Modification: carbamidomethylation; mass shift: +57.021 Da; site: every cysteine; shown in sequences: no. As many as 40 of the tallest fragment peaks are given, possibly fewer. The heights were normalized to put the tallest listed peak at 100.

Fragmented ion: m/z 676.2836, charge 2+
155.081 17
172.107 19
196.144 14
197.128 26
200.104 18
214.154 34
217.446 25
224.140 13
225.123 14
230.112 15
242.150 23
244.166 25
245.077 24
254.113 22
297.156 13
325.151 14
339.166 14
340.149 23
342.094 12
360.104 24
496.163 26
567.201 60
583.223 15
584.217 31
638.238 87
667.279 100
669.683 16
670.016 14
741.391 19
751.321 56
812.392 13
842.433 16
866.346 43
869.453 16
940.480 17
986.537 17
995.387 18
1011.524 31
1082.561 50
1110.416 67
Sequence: unassigned

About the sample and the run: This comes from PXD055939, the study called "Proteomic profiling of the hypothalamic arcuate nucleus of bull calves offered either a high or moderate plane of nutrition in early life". Species sampled: Bos taurus. The digesting enzyme was trypsin. Tandem mass spectra were obtained on Q Exactive HF by means of HCD fragmentation.